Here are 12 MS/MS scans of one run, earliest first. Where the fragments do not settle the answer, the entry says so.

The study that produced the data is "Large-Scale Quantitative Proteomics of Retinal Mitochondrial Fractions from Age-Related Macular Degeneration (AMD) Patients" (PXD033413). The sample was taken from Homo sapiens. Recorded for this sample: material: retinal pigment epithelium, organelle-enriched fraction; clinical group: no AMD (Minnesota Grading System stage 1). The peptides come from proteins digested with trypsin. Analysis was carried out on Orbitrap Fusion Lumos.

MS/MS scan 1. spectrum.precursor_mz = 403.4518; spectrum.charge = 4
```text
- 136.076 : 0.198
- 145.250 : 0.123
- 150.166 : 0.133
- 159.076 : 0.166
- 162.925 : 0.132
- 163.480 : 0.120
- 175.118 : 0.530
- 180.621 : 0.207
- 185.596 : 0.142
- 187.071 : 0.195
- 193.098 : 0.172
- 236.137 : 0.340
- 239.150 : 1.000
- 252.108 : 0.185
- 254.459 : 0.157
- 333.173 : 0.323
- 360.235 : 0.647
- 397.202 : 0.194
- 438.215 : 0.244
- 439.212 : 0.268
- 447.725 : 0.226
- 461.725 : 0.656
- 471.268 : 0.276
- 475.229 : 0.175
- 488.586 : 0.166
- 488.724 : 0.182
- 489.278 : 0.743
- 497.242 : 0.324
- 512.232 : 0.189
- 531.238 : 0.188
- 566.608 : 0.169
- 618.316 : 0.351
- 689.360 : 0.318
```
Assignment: HNLK(+57.02)DAGEAEEGKR
ID confidence: tentative
Alternative assignments: H(+57.02)NLKDAGEAEEGKR [doubtful]
The fragments leave the site open.
Measured neutral mass: 1609.778 Da
Assignments under the best match:
```text
- 136.076 : 0.198 = ?
- 145.250 : 0.123 = ?
- 150.166 : 0.133 = ?
- 159.076 : 0.166 = int. DA-CO
- 162.925 : 0.132 = ?
- 163.480 : 0.120 = ?
- 175.118 : 0.530 = y1
- 180.621 : 0.207 = y3++
- 185.596 : 0.142 = ?
- 187.071 : 0.195 = int. DA
- 193.098 : 0.172 = ?
- 236.137 : 0.340 = y4-H2O++
- 239.150 : 1.000 = ?
- 252.108 : 0.185 = b2
- 254.459 : 0.157 = ?
- 333.173 : 0.323 = b5++
- 360.235 : 0.647 = y3
- 397.202 : 0.194 = b7++
- 438.215 : 0.244 = y8++
- 439.212 : 0.268 = ?
- 447.725 : 0.226 = ?
- 461.725 : 0.656 = b8++
- 471.268 : 0.276 = y4-H2O
- 475.229 : 0.175 = ?
- 488.586 : 0.166 = ?
- 488.724 : 0.182 = b9-NH3++
- 489.278 : 0.743 = y4
- 497.242 : 0.324 = b9++
- 512.232 : 0.189 = ?
- 531.238 : 0.188 = y10++
- 566.608 : 0.169 = ?
- 618.316 : 0.351 = y5
- 689.360 : 0.318 = y6
```

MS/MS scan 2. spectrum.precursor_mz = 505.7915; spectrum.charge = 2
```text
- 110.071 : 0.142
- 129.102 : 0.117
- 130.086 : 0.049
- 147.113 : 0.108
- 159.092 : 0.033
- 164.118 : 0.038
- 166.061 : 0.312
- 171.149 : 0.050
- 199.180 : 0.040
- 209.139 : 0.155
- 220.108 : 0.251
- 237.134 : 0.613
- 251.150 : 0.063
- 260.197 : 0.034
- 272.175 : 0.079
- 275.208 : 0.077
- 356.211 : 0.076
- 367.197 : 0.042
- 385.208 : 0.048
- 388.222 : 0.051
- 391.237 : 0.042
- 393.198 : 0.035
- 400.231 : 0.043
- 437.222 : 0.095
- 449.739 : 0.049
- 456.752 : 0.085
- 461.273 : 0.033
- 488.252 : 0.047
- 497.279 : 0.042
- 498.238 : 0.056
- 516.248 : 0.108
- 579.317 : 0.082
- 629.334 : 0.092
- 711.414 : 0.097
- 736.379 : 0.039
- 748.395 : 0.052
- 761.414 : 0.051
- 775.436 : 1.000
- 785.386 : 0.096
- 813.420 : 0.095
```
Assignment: WLHIADKK
ID confidence: fairly confident
Alternative assignments: n/a
Formula: C48H75N13O11 | Calculated mass: 1009.5709 Da | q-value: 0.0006 | From protein: Retinoid isomerohydrolase (RPE65, Q16518) | Location: 288-295 | Measured neutral mass: 1009.568 Da | Specificity: one end was not made by the enzyme | Order taken from the database: W1-L2, H3-I4, A5-D6
Assignments:
```text
- 110.071 : 0.142 = immonium H
- 129.102 : 0.117 = y1-H2O
- 130.086 : 0.049 = y1-NH3
- 147.113 : 0.108 = y1
- 159.092 : 0.033 = immonium W
- 164.118 : 0.038 = ?
- 166.061 : 0.312 = ?
- 171.149 : 0.050 = ?
- 199.180 : 0.040 = ?
- 209.139 : 0.155 = ?
- 220.108 : 0.251 = ?
- 237.134 : 0.613 = ?
- 251.150 : 0.063 = ?
- 260.197 : 0.034 = ?
- 272.175 : 0.079 = a2
- 275.208 : 0.077 = y2
- 356.211 : 0.076 = y6++
- 367.197 : 0.042 = ?
- 385.208 : 0.048 = ?
- 388.222 : 0.051 = ?
- 391.237 : 0.042 = ?
- 393.198 : 0.035 = ?
- 400.231 : 0.043 = ?
- 437.222 : 0.095 = ?
- 449.739 : 0.049 = ?
- 456.752 : 0.085 = ?
- 461.273 : 0.033 = y4
- 488.252 : 0.047 = ?
- 497.279 : 0.042 = prec-NH3++
- 498.238 : 0.056 = ?
- 516.248 : 0.108 = ?
- 579.317 : 0.082 = ?
- 629.334 : 0.092 = ?
- 711.414 : 0.097 = y6
- 736.379 : 0.039 = b6
- 748.395 : 0.052 = ?
- 761.414 : 0.051 = ?
- 775.436 : 1.000 = ?
- 785.386 : 0.096 = ?
- 813.420 : 0.095 = ?
```

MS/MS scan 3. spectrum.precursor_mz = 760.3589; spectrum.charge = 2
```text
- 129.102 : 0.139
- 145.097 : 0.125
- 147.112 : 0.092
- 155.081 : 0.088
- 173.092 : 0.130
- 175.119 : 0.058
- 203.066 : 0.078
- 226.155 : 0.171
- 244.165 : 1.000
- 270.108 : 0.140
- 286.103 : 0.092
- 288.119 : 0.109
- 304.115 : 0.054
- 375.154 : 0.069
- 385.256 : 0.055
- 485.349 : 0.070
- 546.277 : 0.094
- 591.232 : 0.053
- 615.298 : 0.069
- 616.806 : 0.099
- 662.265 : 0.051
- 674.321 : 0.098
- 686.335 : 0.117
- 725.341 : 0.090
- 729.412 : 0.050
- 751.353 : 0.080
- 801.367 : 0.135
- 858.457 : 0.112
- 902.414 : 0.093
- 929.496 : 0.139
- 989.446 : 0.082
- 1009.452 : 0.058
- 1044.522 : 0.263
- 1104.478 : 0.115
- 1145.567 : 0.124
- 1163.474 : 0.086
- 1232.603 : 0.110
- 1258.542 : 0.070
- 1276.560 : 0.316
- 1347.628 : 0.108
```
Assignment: ATDSTDAEEDKIPK
ID confidence: confident
Alternative assignments: n/a
Formula: C62H102N16O28 | Calculated mass: 1518.7049 Da | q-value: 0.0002 | From protein: S-arrestin (SAG, P10523) | Location: 157-170 | Measured neutral mass: 1518.703 Da | Specificity: one end was not made by the enzyme | Order taken from the database: A1-T2, E9-D10
Assignments:
```text
- 129.102 : 0.139 = y1-H2O
- 145.097 : 0.125 = a2
- 147.112 : 0.092 = y1
- 155.081 : 0.088 = b2-H2O
- 173.092 : 0.130 = b2
- 175.119 : 0.058 = ?
- 203.066 : 0.078 = int. DS
- 226.155 : 0.171 = y2-H2O
- 244.165 : 1.000 = y2
- 270.108 : 0.140 = b3-H2O
- 286.103 : 0.092 = int. TDS-H2O
- 288.119 : 0.109 = b3
- 304.115 : 0.054 = int. TDS
- 375.154 : 0.069 = b4
- 385.256 : 0.055 = ?
- 485.349 : 0.070 = y4
- 546.277 : 0.094 = ?
- 591.232 : 0.053 = b6
- 615.298 : 0.069 = ?
- 616.806 : 0.099 = y11++
- 662.265 : 0.051 = b7
- 674.321 : 0.098 = y12++
- 686.335 : 0.117 = ?
- 725.341 : 0.090 = ?
- 729.412 : 0.050 = y6
- 751.353 : 0.080 = prec-H2O++
- 801.367 : 0.135 = ?
- 858.457 : 0.112 = y7
- 902.414 : 0.093 = ?
- 929.496 : 0.139 = y8
- 989.446 : 0.082 = ?
- 1009.452 : 0.058 = ?
- 1044.522 : 0.263 = y9
- 1104.478 : 0.115 = ?
- 1145.567 : 0.124 = y10
- 1163.474 : 0.086 = b11
- 1232.603 : 0.110 = y11
- 1258.542 : 0.070 = b12-H2O
- 1276.560 : 0.316 = b12
- 1347.628 : 0.108 = y12
```

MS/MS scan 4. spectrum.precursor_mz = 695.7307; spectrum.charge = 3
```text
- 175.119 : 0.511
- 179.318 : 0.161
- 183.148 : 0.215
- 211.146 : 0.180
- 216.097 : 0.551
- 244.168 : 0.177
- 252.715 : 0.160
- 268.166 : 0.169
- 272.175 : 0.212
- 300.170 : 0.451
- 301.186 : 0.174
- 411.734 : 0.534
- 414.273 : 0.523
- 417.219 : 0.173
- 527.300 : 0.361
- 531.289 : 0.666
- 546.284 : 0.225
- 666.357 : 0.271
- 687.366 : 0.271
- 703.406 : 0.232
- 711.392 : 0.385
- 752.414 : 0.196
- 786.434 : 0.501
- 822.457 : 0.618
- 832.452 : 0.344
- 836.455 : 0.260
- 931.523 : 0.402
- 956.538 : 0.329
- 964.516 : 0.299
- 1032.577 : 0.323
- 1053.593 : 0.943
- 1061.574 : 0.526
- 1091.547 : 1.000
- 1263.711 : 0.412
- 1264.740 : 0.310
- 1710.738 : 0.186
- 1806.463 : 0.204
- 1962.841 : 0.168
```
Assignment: REIGTHKPLPGITVGDIGPK
ID confidence: fairly confident
Alternative assignments: n/a
Formula: C93H157N27O27 | Calculated mass: 2084.1742 Da | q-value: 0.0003 | From protein: Peroxisomal acyl-coenzyme A oxidase 1 (ACOX1, Q15067) | Location: 210-229 | Measured neutral mass: 2084.170 Da | Specificity: one end was not made by the enzyme | Order taken from the database: R1-K7, P8-L9, G11-I12, T13-D16, P19-K20
Assignments:
```text
- 175.119 : 0.511 = ?
- 179.318 : 0.161 = ?
- 183.148 : 0.215 = ?
- 211.146 : 0.180 = ?
- 216.097 : 0.551 = ?
- 244.168 : 0.177 = y2
- 252.715 : 0.160 = ?
- 268.166 : 0.169 = int. LPG
- 272.175 : 0.212 = ?
- 300.170 : 0.451 = ?
- 301.186 : 0.174 = y3
- 411.734 : 0.534 = b7++
- 414.273 : 0.523 = y4
- 417.219 : 0.173 = ?
- 527.300 : 0.361 = y11++
- 531.289 : 0.666 = ?
- 546.284 : 0.225 = ?
- 666.357 : 0.271 = ?
- 687.366 : 0.271 = ?
- 703.406 : 0.232 = ?
- 711.392 : 0.385 = ?
- 752.414 : 0.196 = ?
- 786.434 : 0.501 = y8
- 822.457 : 0.618 = b7
- 832.452 : 0.344 = ?
- 836.455 : 0.260 = b16++
- 931.523 : 0.402 = ?
- 956.538 : 0.329 = y10
- 964.516 : 0.299 = ?
- 1032.577 : 0.323 = b9
- 1053.593 : 0.943 = y11
- 1061.574 : 0.526 = ?
- 1091.547 : 1.000 = ?
- 1263.711 : 0.412 = y13
- 1264.740 : 0.310 = ?
- 1710.738 : 0.186 = ?
- 1806.463 : 0.204 = ?
- 1962.841 : 0.168 = ?
```

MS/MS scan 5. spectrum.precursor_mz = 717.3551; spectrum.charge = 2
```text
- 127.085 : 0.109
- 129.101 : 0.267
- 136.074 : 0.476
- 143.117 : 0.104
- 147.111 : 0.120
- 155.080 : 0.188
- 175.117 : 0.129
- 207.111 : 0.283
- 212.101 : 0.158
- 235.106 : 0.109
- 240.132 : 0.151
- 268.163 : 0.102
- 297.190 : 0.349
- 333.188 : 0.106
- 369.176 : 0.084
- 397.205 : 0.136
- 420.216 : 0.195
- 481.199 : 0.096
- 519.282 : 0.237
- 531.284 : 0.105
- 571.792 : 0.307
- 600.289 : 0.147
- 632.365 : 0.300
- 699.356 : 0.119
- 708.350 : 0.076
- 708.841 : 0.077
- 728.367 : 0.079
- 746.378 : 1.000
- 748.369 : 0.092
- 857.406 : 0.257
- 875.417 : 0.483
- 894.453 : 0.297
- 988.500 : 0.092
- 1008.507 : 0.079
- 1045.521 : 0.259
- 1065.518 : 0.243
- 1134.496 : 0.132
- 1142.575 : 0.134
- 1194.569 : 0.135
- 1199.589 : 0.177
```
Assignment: AYGPGIEPTGNMVK
ID confidence: fairly confident
Alternative assignments: n/a
Formula: C63H100N16O20S | Calculated mass: 1432.7021 Da | Measured neutral mass: 1432.696 Da | Order taken from the database: A1-Y2, P8-V13
Assignments:
```text
- 127.085 : 0.109 = int. GP-CO
- 129.101 : 0.267 = y1-H2O
- 136.074 : 0.476 = immonium Y
- 143.117 : 0.104 = ?
- 147.111 : 0.120 = y1
- 155.080 : 0.188 = int. GP
- 175.117 : 0.129 = ?
- 207.111 : 0.283 = a2
- 212.101 : 0.158 = int. GPG
- 235.106 : 0.109 = b2
- 240.132 : 0.151 = ?
- 268.163 : 0.102 = int. PGI
- 297.190 : 0.349 = ?
- 333.188 : 0.106 = ?
- 369.176 : 0.084 = ?
- 397.205 : 0.136 = int. PGIE
- 420.216 : 0.195 = ?
- 481.199 : 0.096 = ?
- 519.282 : 0.237 = ?
- 531.284 : 0.105 = ?
- 571.792 : 0.307 = y11++
- 600.289 : 0.147 = ?
- 632.365 : 0.300 = ?
- 699.356 : 0.119 = ?
- 708.350 : 0.076 = prec-H2O++
- 708.841 : 0.077 = prec-NH3++
- 728.367 : 0.079 = y7-H2O
- 746.378 : 1.000 = y7
- 748.369 : 0.092 = ?
- 857.406 : 0.257 = y8-H2O
- 875.417 : 0.483 = y8
- 894.453 : 0.297 = ?
- 988.500 : 0.092 = y9
- 1008.507 : 0.079 = ?
- 1045.521 : 0.259 = y10
- 1065.518 : 0.243 = ?
- 1134.496 : 0.132 = ?
- 1142.575 : 0.134 = y11
- 1194.569 : 0.135 = ?
- 1199.589 : 0.177 = y12
```

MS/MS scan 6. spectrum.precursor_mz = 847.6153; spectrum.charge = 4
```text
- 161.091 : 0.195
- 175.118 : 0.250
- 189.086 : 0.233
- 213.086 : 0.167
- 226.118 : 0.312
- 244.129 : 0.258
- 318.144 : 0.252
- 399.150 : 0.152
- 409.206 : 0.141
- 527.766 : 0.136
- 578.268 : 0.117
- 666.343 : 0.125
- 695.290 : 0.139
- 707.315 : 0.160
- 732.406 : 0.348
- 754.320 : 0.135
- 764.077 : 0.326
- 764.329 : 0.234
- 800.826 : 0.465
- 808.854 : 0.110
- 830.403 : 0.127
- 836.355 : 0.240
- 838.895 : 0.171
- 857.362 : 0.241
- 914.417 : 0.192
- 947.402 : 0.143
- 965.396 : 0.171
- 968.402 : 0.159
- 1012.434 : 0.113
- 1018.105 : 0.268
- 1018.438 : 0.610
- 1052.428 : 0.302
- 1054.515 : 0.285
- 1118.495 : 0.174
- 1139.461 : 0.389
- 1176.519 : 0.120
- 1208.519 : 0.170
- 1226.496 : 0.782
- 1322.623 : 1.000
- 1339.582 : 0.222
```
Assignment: TSFPDADAFHHQVHDDDLLSSSEEEC(+57.02)KDR
ID confidence: fairly confident
Alternative assignments: n/a
Formula: C141H207N41O55S | Calculated mass: 3386.4382 Da | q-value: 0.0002 | From protein: Emerin (EMD, P50402) | Location: 122-150 | Measured neutral mass: 3386.432 Da | Specificity: one end was not made by the enzyme | Order taken from the database: T1-S2, P4-D5, A6-D17, C26-D28
Assignments:
```text
- 161.091 : 0.195 = a2
- 175.118 : 0.250 = y1
- 189.086 : 0.233 = b2
- 213.086 : 0.167 = ?
- 226.118 : 0.312 = ?
- 244.129 : 0.258 = ?
- 318.144 : 0.252 = b3-H2O
- 399.150 : 0.152 = int. PDAD
- 409.206 : 0.141 = ?
- 527.766 : 0.136 = ?
- 578.268 : 0.117 = y4
- 666.343 : 0.125 = ?
- 695.290 : 0.139 = ?
- 707.315 : 0.160 = y5
- 732.406 : 0.348 = ?
- 754.320 : 0.135 = ?
- 764.077 : 0.326 = ?
- 764.329 : 0.234 = ?
- 800.826 : 0.465 = ?
- 808.854 : 0.110 = ?
- 830.403 : 0.127 = ?
- 836.355 : 0.240 = y6
- 838.895 : 0.171 = ?
- 857.362 : 0.241 = ?
- 914.417 : 0.192 = ?
- 947.402 : 0.143 = y24+++
- 965.396 : 0.171 = y7
- 968.402 : 0.159 = b17++
- 1012.434 : 0.113 = ?
- 1018.105 : 0.268 = y26+++
- 1018.438 : 0.610 = y26+++ isotope
- 1052.428 : 0.302 = y8
- 1054.515 : 0.285 = ?
- 1118.495 : 0.174 = ?
- 1139.461 : 0.389 = y9
- 1176.519 : 0.120 = ?
- 1208.519 : 0.170 = b11-H2O
- 1226.496 : 0.782 = y10
- 1322.623 : 1.000 = ?
- 1339.582 : 0.222 = y11
```

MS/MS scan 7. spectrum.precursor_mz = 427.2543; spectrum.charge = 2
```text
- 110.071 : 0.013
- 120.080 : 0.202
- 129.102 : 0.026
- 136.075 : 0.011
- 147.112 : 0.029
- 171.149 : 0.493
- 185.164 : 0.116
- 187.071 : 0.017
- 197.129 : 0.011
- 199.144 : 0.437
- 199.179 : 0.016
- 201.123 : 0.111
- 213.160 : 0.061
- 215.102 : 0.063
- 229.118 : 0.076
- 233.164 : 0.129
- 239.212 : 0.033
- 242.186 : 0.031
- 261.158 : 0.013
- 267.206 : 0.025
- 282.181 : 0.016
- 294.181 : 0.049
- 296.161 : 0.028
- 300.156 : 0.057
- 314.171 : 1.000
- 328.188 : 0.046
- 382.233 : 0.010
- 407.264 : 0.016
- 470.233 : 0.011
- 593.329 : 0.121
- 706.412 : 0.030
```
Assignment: unassigned
Measured neutral mass: 852.494 Da

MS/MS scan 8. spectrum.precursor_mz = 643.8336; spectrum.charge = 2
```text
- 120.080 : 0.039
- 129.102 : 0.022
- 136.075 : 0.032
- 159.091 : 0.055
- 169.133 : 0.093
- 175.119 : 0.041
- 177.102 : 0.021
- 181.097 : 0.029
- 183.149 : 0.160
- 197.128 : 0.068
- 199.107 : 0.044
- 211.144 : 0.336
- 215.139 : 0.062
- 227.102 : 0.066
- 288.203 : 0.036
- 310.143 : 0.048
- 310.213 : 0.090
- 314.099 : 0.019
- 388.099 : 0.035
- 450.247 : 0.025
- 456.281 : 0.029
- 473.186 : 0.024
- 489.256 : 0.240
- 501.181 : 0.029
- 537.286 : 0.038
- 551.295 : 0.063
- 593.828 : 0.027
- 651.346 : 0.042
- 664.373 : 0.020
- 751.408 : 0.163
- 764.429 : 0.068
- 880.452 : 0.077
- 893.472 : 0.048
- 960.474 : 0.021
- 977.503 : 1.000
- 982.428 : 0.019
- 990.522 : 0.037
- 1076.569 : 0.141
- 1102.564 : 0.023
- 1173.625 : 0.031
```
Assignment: DTDWVVVKEPV
ID confidence: tentative
Alternative assignments: n/a
Measured neutral mass: 1285.653 Da
Assignments:
```text
- 120.080 : 0.039 = ?
- 129.102 : 0.022 = ?
- 136.075 : 0.032 = ?
- 159.091 : 0.055 = immonium W
- 169.133 : 0.093 = ?
- 175.119 : 0.041 = ?
- 177.102 : 0.021 = ?
- 181.097 : 0.029 = ?
- 183.149 : 0.160 = ?
- 197.128 : 0.068 = y2-H2O
- 199.107 : 0.044 = ?
- 211.144 : 0.336 = ?
- 215.139 : 0.062 = y2
- 227.102 : 0.066 = ?
- 288.203 : 0.036 = ?
- 310.143 : 0.048 = ?
- 310.213 : 0.090 = ?
- 314.099 : 0.019 = b3-H2O
- 388.099 : 0.035 = ?
- 450.247 : 0.025 = ?
- 456.281 : 0.029 = ?
- 473.186 : 0.024 = ?
- 489.256 : 0.240 = ?
- 501.181 : 0.029 = ?
- 537.286 : 0.038 = ?
- 551.295 : 0.063 = ?
- 593.828 : 0.027 = ?
- 651.346 : 0.042 = ?
- 664.373 : 0.020 = ?
- 751.408 : 0.163 = ?
- 764.429 : 0.068 = ?
- 880.452 : 0.077 = ?
- 893.472 : 0.048 = ?
- 960.474 : 0.021 = ?
- 977.503 : 1.000 = ?
- 982.428 : 0.019 = ?
- 990.522 : 0.037 = ?
- 1076.569 : 0.141 = ?
- 1102.564 : 0.023 = ?
- 1173.625 : 0.031 = ?
```

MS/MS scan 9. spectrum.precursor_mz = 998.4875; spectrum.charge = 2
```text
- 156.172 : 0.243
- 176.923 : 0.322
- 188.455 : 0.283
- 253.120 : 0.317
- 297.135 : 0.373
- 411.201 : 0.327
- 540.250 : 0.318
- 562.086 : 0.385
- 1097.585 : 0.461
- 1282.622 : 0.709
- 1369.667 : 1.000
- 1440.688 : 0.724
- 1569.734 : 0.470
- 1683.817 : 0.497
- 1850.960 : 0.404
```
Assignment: not identified
Measured neutral mass: 1994.960 Da

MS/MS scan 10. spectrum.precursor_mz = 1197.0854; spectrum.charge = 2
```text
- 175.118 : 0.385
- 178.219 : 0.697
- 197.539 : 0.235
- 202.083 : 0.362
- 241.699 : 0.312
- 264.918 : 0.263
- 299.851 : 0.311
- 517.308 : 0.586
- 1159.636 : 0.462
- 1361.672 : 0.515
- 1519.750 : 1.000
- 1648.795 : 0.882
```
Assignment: SNIDTTIEGTSDDLTVVDAASLR
ID confidence: fairly confident
Alternative assignments: n/a
Formula: C98H165N27O42 | Calculated mass: 2392.1605 Da | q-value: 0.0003 | From protein: Mitochondrial fission factor (MFF, Q9GZY8) | Location: 275-297 | Measured neutral mass: 2392.156 Da | Specificity: one end was not made by the enzyme | Order taken from the database: S1-N2, I3-I7, G9-T10, S11-D12, D13-D18, A19-L22
Assignments:
```text
- 175.118 : 0.385 = y1
- 178.219 : 0.697 = ?
- 197.539 : 0.235 = ?
- 202.083 : 0.362 = b2
- 241.699 : 0.312 = ?
- 264.918 : 0.263 = ?
- 299.851 : 0.311 = ?
- 517.308 : 0.586 = y5
- 1159.636 : 0.462 = y11
- 1361.672 : 0.515 = y13
- 1519.750 : 1.000 = y15
- 1648.795 : 0.882 = y16
```

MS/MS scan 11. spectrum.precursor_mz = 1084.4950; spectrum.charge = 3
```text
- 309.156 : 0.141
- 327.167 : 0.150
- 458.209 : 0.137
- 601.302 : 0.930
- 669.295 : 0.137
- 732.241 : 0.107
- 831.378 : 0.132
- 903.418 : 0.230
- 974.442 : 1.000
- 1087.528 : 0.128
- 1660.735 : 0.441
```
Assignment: LC(+57.02)LSTDAAAPQTMVMPGGC(+57.02)TTIPESDLEER picked at isotope +1
ID confidence: tentative
Alternative assignments: n/a
Measured neutral mass: 3250.463 Da (M+1 peak)
Assignments:
```text
- 309.156 : 0.141 = int. PQT-H2O
- 327.167 : 0.150 = int. PQT
- 458.209 : 0.137 = int. PQTM
- 601.302 : 0.930 = ?
- 669.295 : 0.137 = ?
- 732.241 : 0.107 = ?
- 831.378 : 0.132 = ?
- 903.418 : 0.230 = b9
- 974.442 : 1.000 = y8
- 1087.528 : 0.128 = y9
- 1660.735 : 0.441 = y15
```

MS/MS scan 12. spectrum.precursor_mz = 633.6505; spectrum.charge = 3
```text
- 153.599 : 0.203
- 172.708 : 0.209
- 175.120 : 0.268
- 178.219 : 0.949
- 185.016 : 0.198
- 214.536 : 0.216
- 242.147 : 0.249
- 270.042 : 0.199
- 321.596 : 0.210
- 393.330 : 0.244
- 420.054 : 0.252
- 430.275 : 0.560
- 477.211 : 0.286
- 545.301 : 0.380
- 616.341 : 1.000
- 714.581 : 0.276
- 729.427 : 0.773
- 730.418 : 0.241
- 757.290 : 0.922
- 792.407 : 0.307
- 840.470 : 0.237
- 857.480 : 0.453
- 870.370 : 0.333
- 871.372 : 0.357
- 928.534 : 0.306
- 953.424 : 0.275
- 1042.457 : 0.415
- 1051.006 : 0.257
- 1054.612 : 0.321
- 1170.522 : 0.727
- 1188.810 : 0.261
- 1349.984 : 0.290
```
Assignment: C(+57.02)DRVDQ(-17.03)LTAQLADLAAR
ID confidence: leaning
Alternative assignments: n/a
Measured neutral mass: 1897.930 Da
Assignments:
```text
- 153.599 : 0.203 = ?
- 172.708 : 0.209 = ?
- 175.120 : 0.268 = y1
- 178.219 : 0.949 = ?
- 185.016 : 0.198 = ?
- 214.536 : 0.216 = ?
- 242.147 : 0.249 = int. QL
- 270.042 : 0.199 = ?
- 321.596 : 0.210 = ?
- 393.330 : 0.244 = ?
- 420.054 : 0.252 = ?
- 430.275 : 0.560 = y4
- 477.211 : 0.286 = b8-H2O++
- 545.301 : 0.380 = y5
- 616.341 : 1.000 = y6
- 714.581 : 0.276 = ?
- 729.427 : 0.773 = y7
- 730.418 : 0.241 = ?
- 757.290 : 0.922 = b6
- 792.407 : 0.307 = ?
- 840.470 : 0.237 = y8-NH3
- 857.480 : 0.453 = y8
- 870.370 : 0.333 = b7
- 871.372 : 0.357 = b7 isotope
- 928.534 : 0.306 = y9
- 953.424 : 0.275 = b8-H2O
- 1042.457 : 0.415 = b9
- 1051.006 : 0.257 = ?
- 1054.612 : 0.321 = ?
- 1170.522 : 0.727 = b10
- 1188.810 : 0.261 = ?
- 1349.984 : 0.290 = ?
```